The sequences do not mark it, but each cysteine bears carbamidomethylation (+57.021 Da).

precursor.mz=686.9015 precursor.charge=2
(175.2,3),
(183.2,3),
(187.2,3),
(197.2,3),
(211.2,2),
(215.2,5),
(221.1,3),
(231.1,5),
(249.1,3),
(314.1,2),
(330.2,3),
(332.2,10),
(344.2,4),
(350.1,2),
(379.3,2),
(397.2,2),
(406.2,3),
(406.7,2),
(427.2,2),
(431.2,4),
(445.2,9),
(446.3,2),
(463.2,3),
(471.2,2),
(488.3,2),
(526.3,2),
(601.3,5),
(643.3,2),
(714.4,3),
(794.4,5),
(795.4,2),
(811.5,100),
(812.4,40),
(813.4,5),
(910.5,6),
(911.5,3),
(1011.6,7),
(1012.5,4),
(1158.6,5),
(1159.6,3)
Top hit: LTFTVPLINQAR (prob. 0.99)
Calculated mass: 1371.7874 Da
Error: +0.7 ppm
Intensity explained: 81%
Bonds covered: 8 of 11
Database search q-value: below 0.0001
Protein match: 6-phosphogluconolactonase (pgl, Q118T7)
Protein positions: 176-187
Protein's organism: Trichodesmium erythraeum
Observed mass: 1371.788 Da
Residues the ladder does not order: L1-T2, N9-A11
Ion assignments: y7 811.5 | y7 13C 812.4 | b4-H2O 445.2 | y9 1011.6 | y8 910.5 | b2 215.2 | y7-NH3 794.4 | y10 1158.6 | y5 601.3 | b3-H2O 344.2 | y9 13C 1012.5 | y8 13C 911.5 | y6 714.4 | y1 175.2 | y7^2+ 406.2 | b2-H2O 197.2 | a2 187.2 | b4 463.2 | y10 13C 1159.6 | y4 488.3 | y7-NH3 13C 795.4 | y4-NH3 471.2 | b4-H2O 13C 446.3

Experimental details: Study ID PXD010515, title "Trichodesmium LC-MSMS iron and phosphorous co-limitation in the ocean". Sampled organism(s): Trichodesmium erythraeum IMS101. The sample: strain: IMS101. Digest: trypsin. The instrument was Orbitrap Fusion. Fragment tolerance: 0.5 m/z.